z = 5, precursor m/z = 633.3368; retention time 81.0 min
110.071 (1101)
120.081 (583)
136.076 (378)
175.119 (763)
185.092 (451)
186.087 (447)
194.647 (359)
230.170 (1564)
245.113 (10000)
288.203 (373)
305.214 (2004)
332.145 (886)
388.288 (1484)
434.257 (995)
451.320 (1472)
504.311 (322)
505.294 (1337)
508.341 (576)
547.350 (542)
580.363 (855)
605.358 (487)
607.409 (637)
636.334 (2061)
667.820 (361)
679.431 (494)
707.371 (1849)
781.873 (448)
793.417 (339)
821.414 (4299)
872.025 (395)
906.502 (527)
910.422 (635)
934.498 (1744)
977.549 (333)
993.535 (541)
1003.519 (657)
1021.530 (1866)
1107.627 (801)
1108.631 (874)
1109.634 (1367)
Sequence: NK(tmtpro)EDQYDHLDAADMTK(tmtpro)VEK(tmtpro)
Probability: 0.90
PTMs: a TMTpro tag on K2, a TMTpro tag on K16 and a TMTpro tag on K19
Theoretical neutral mass: 3161.6485 Da
Mass error: -0.3 ppm
Explained intensity: 19%
Backbone bonds with an ion: 7 of 18
Taxon: Homo sapiens
Fragment ions: y1 451.320; y2 580.363; y3 679.431; b2 547.350; b8++ 667.820; b10++ 781.873; b13++ 910.422; y11-NH3++ 906.502; imm(H) 110.071; imm(Y) 136.076; cleaved tag 305.214

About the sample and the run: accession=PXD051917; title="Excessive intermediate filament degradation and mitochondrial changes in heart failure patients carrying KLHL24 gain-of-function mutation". Species sampled: Homo sapiens. Proteins were proteolysed with trypsin. Fragmentation was carried out by HCD, with Orbitrap Exploris 480 as the instrument.